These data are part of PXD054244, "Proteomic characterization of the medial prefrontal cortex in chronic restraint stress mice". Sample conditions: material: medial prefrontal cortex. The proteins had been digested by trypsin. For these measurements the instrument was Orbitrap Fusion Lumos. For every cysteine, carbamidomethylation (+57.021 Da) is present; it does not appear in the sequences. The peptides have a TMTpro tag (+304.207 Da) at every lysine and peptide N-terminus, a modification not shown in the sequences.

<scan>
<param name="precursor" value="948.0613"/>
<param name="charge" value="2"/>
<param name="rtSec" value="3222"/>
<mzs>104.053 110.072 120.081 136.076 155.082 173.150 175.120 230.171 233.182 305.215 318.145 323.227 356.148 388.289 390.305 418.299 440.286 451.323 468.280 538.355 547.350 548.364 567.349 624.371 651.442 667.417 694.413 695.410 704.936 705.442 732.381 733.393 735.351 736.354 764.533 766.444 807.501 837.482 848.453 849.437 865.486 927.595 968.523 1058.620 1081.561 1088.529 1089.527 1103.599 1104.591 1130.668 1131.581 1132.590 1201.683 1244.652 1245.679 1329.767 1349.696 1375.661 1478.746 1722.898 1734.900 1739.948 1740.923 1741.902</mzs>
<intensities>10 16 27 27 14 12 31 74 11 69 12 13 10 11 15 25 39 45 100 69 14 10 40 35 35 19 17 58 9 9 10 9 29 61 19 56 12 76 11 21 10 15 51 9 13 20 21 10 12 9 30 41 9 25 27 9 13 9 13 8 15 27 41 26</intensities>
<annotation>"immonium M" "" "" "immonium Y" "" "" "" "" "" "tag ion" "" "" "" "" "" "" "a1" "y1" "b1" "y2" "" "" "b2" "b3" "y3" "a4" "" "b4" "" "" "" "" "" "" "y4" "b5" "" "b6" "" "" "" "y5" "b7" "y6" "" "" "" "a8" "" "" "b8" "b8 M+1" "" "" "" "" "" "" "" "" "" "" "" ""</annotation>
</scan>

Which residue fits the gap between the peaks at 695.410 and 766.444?
The gap comes to 71.034. The residue that fits is alanine (A), residue mass 71.037.

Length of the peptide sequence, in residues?
A total of 12 residues.

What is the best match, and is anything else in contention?
YVGAAAMYLISK (fairly high)

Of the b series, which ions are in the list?
b1, b2, b3, b4, b5, b6, b7 and b8.

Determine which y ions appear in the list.
y1, y2, y3, y4, y5 and y6.

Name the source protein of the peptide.
Prostaglandin E synthase 2 (Ptges2, Q8BWM0), residues 279 to 290.